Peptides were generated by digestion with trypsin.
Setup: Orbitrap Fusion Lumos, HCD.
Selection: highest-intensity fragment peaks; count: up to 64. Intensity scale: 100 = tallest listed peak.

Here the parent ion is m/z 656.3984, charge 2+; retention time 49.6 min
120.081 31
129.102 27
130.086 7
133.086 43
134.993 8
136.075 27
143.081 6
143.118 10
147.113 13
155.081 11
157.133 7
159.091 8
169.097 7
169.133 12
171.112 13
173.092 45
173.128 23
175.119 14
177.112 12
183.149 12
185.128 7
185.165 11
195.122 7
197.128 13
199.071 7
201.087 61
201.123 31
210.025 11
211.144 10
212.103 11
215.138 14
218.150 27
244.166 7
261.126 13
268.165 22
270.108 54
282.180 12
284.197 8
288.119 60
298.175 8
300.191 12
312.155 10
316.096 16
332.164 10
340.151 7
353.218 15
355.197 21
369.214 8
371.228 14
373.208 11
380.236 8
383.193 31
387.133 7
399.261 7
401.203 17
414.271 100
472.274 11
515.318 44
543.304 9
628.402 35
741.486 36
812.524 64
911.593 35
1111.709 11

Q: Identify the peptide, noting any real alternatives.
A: AESLVALLTPVAK, probability 99%

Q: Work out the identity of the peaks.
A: 129.102 y1-H2O | 130.086 y1-NH3 | 143.118 internal VA-CO | 147.113 y1 | 157.133 internal AL-CO | 169.133 internal PV-CO | 171.112 internal VA | 173.092 a2 | 185.128 internal AL | 197.128 internal PV | 201.087 b2 | 201.123 y2-NH3 | 215.138 internal LT | 218.150 y2 | 268.165 internal PVA | 270.108 b3-H2O | 284.197 internal LVA | 288.119 b3 | 298.175 internal TPV | 300.191 y3-NH3 | 369.214 internal TPVA | 371.228 internal SLVA | 373.208 a4 | 383.193 b4-H2O | 399.261 internal ALLT | 401.203 b4 | 414.271 y4 | 515.318 y5 | 628.402 y6 | 741.486 y7 | 812.524 y8 | 911.593 y9 | 1111.709 y11